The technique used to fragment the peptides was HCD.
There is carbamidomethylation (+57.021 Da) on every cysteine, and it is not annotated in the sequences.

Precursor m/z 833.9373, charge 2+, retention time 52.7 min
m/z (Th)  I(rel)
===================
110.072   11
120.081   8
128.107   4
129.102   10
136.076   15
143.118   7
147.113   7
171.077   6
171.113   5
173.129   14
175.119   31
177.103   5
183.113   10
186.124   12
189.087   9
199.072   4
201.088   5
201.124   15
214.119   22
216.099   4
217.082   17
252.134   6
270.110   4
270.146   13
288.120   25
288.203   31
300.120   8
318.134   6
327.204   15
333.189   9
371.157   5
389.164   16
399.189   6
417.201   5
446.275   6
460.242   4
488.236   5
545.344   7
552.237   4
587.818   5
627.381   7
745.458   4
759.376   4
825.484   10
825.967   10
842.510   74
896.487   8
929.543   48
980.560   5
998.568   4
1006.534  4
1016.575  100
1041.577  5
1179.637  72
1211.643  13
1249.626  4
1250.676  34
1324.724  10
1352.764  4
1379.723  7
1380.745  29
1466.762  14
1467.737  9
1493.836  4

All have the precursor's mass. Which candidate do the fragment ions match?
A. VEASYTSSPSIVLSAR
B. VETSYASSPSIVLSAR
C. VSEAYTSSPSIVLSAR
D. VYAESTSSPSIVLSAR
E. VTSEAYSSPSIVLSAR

E
Looking at matched b and y ions, we get 8 for A, 10 for B, 8 for C, 8 for D and 15 for E.

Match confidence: 99%
Explained peaks:
1016.575 → y10
842.510 → y8
1179.637 → y11
929.543 → y9
1250.676 → y12
175.119 → y1
288.120 → internal SEA
217.082 → internal SE
389.164 → internal TSEA
201.124 → b2
136.076 → Imm-Y
1466.762 → y14
173.129 → a2
270.146 → b3-H2O
183.113 → b2-H2O
825.484 → y8-NH3
189.087 → internal TS
333.189 → y3
1379.723 → y13
545.344 → y5
399.189 → b4-H2O
446.275 → y4
171.077 → internal TS-H2O
488.236 → b5
201.088 → internal EA
417.201 → b4
270.110 → internal SEA-H2O
745.458 → y7
998.568 → y10-H2O
199.072 → internal SE-H2O
460.242 → a5